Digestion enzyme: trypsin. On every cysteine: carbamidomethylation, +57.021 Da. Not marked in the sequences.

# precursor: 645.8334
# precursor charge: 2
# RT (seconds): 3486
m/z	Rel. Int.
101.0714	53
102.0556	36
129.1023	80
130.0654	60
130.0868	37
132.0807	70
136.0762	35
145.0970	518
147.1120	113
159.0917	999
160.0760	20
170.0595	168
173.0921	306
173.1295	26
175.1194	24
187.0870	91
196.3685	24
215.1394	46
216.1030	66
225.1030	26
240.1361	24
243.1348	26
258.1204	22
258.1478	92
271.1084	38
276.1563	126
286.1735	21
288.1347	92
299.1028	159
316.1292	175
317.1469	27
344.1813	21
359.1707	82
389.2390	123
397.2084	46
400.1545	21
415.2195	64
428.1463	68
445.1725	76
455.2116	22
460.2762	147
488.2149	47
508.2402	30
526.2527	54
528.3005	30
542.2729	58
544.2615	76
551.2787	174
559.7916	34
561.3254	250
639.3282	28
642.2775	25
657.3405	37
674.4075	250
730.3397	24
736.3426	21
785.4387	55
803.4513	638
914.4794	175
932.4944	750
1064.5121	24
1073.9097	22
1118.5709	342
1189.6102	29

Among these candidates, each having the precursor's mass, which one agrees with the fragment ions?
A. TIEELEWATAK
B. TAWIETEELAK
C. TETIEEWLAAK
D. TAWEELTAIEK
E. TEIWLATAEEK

Candidate D. b and y ions matched: 4 for A, 8 for B, 2 for C, 15 for D and 4 for E.

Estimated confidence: 0.99
Fragment ions: imm. E 102.0556, y1-18 129.1023, y1-17 130.0868, a2 145.0970, y1 147.1120, imm. W 159.0917, b2 173.0921, internal LT 215.1394, internal EL 243.1348, y2-18 258.1478, y2 276.1563, internal LTA 286.1735, internal WE-28 288.1347, internal WE 316.1292, internal ELT 344.1813, b3 359.1707, y3 389.2390, internal ELTA 415.2195, internal WEE 445.1725, y4 460.2762, b4 488.2149, y9-17^2 551.2787, y9^2 559.7916, y5 561.3254, y6 674.4075, b6 730.3397, y7-18 785.4387, y7 803.4513, y8-18 914.4794, y8 932.4944, y9 1118.5709, y10 1189.6102